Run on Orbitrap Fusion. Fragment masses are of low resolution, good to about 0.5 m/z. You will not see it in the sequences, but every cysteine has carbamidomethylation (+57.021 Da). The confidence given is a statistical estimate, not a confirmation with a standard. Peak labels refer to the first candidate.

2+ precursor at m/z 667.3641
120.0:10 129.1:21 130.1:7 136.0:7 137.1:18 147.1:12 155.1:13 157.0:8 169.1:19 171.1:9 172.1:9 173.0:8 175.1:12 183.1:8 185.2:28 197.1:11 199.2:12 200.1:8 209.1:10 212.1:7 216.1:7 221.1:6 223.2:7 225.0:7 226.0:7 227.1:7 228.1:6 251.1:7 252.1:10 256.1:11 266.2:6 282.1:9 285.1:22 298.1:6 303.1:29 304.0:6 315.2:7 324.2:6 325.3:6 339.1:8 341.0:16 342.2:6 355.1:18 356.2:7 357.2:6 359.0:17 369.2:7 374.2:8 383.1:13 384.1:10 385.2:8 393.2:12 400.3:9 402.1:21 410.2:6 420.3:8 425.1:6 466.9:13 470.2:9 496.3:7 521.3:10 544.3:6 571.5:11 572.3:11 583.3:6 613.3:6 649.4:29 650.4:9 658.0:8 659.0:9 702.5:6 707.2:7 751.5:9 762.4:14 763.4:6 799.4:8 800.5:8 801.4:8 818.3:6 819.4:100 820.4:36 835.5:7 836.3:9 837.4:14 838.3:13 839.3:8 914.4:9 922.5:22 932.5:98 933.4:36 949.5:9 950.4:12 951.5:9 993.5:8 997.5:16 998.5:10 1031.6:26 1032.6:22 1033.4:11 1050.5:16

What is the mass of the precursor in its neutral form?
1332.714 Da = 2 × (m/z − 1.00728).

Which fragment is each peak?
185.2 y_1
256.1 y_2
393.2 y_3
521.3 y_4
649.4 y_5
762.4 y_6
819.4 y_7
410.2 y_7^2+
932.5 y_8
466.9 y_8^2+
1031.6 y_9
175.1 b_2
303.1 b_3
402.1 b_4
157.0 b_2-18
285.1 b_3-18
147.1 a_2
374.2 a_4
544.3 a_6
650.4 y_5 iso1
763.4 y_6 iso1
820.4 y_7 iso1
933.4 y_8 iso1
1032.6 y_9 iso1

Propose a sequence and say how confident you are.
SSQVLGLQQHAR(+10.01)
Reliability: 99%
Lower-ranked matches: none

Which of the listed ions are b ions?
b2, b3 and b4.

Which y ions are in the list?
y1, y2, y3, y4, y5, y6, y7, y8 and y9.

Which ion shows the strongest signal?
The peak at m/z 819.4 is assigned to y_7, which represents the last 7 residues (GLQQHAR), charge 1+.

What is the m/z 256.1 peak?
Peak m/z 256.1 -> y_2: the last 2 residues (AR), charge 1+.